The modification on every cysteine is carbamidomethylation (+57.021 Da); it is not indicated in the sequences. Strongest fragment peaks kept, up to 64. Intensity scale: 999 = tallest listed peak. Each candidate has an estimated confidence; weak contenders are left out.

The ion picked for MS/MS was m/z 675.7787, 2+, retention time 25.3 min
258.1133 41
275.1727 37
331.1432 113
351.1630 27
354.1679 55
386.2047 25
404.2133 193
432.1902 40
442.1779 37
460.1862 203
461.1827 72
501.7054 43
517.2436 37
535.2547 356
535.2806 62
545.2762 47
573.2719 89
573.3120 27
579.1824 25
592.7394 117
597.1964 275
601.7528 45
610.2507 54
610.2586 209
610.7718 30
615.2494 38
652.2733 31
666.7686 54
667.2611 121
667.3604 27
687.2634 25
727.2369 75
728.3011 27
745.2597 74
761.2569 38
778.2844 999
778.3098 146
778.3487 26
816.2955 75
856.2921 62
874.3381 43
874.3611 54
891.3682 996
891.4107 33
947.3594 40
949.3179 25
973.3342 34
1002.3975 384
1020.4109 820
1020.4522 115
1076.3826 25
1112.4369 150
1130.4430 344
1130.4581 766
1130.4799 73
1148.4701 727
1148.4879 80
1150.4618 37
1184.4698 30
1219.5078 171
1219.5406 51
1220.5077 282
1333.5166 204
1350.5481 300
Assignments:
mz,ion
778.2844,y5
891.3682,y6
1020.4109,y7
1130.4581,y8-H2O
1148.4701,y8
1002.3975,y7-H2O
535.2547,y4
1350.5481,prec
610.2586,y9++
460.1862,b4
404.2133,y3
1219.5078,y9
667.2611,prec-NH3++
331.1432,b3
573.2719,b5
816.2955,b6
666.7686,prec-H2O++
545.2762,a5
501.7054,y7-H2O++
874.3381,y6-NH3
432.1902,a4
761.2569,y5-NH3
442.1779,b4-H2O
517.2436,y4-H2O
275.1727,y2
386.2047,y3-H2O
1076.3826,b8
Putative peptide: MAQELY(+79.97)MEQK 99%
Intensity explained: 70%; Bond coverage: 8 of 9; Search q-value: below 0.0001; Protein: Eukaryotic translation initiation factor 3 subunit B (EIF3B, P55884); Residues: 763-772; Species: Homo sapiens; Order taken from the database: Q9-K10

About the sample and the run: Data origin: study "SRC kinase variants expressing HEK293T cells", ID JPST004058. Sample species: Homo sapiens. Sample conditions: strain: HEK293T; material: cell lysate; extract: TiO2 phosphopeptide enrichment. The proteins underwent trypsin digestion.